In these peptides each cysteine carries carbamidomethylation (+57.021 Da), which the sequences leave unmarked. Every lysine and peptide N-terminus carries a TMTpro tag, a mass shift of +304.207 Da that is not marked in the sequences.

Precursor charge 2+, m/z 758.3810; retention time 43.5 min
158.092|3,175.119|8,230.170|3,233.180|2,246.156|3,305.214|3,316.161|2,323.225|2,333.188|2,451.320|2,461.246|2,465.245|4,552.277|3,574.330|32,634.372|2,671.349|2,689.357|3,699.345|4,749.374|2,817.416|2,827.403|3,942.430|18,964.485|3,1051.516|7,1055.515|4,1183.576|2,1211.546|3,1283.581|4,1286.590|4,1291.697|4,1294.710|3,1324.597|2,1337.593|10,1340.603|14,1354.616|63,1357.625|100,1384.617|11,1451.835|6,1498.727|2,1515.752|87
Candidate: CSFQDLQSAR, 99%
PTMs: only the fixed ones
Bond coverage: 9 of 9
Precursor neutral mass: 1514.747 Da
Cleavage: one end was not made by the enzyme
Annotation:
| m/z | ion |
|---|---|
| 158.09 | y1-NH3 |
| 175.12 | y1 |
| 246.16 | y2 |
| 305.21 | tag ion |
| 316.16 | y3-NH3 |
| 333.19 | y3 |
| 461.25 | y4 |
| 465.25 | b1 |
| 552.28 | b2 |
| 574.33 | y5 |
| 671.35 | a3 |
| 689.36 | y6 |
| 699.35 | b3 |
| 749.37 | parent-H2O²⁺ |
| 817.42 | y7 |
| 827.40 | b4 |
| 942.43 | b5 |
| 964.49 | y8 |
| 1051.52 | y9 |
| 1055.52 | b6 |
| 1183.58 | b7 |
| 1515.75 | parent |

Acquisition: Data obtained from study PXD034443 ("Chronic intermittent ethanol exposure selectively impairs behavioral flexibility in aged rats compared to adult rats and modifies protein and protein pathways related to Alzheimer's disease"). The sample material stems from Rattus norvegicus. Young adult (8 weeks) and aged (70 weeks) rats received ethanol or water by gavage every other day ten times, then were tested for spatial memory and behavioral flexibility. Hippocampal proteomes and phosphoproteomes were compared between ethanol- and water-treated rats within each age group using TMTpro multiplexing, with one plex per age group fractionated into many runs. Digestion of the proteins employed trypsin. Acquisition was done on Q Exactive HF.